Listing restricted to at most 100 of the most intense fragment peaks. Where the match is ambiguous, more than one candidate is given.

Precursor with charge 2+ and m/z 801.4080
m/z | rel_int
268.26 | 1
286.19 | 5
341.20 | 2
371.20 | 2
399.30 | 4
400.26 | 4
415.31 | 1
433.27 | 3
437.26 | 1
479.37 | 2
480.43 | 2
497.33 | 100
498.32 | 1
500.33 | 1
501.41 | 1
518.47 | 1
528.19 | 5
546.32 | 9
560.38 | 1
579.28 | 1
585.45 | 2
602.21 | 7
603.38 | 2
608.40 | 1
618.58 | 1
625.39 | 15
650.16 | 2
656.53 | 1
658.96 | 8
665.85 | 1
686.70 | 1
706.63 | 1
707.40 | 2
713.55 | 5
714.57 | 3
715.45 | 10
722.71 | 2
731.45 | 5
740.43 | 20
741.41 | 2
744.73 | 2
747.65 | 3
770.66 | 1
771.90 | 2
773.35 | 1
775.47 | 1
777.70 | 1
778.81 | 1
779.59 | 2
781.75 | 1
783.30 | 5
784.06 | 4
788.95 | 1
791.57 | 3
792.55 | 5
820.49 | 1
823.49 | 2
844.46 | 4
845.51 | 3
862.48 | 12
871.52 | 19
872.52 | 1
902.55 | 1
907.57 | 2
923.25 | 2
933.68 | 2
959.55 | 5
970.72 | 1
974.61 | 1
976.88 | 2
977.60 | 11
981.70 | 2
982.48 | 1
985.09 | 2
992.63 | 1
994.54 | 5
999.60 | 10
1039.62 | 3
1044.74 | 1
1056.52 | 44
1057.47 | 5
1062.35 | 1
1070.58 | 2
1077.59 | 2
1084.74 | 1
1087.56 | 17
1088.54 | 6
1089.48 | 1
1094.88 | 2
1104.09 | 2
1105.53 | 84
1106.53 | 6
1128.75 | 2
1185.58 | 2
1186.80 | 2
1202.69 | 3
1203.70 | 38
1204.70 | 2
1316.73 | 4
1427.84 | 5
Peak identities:
y4 400.26
y5 497.33
y6 625.39
y7 740.43
y8 871.52
y9 999.60
y10 1056.52
y11 1203.70
y12 1316.73
y12^2 658.96
y13^2 715.45
b4 399.30
b5 546.32
b6 603.38
b7 731.45
b8 862.48
b9 977.60
b10 1105.53
b11 1202.69
b14 1427.84
y5-18 479.37
b6-18 585.45
b7-18 713.55
b8-18 844.46
b9-18 959.55
b10-18 1087.56
a10 1077.59
p-18^2 792.55
y5 13C 498.32
y7 13C 741.41
y8 13C 872.52
y10 13C 1057.47
b10 13C 1106.53
y11 13C 1204.70
First choice: TALIFGQMDQPPGAR (0.99)
Mods: none
Formula: C70H112N20O21S
Calculated monoisotopic mass: 1600.8032 Da
Precursor error: -1.1 ppm
Share of listed intensity explained: 78%
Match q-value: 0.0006
Protein: ATP synthase subunit beta (atpD, A0A1M6BYC6)
Taxon: Butyrivibrio fibrisolvens
Neutral mass: 1600.801 Da
Stretches of unproven order: T1-A2, P12-A14

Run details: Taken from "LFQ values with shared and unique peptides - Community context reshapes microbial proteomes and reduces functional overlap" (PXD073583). Sample conditions: medium: YCFA medium. Digestion protease: trypsin. MS2 fragmentation method: CID. Expect fragment mass errors of up to 0.5 m/z.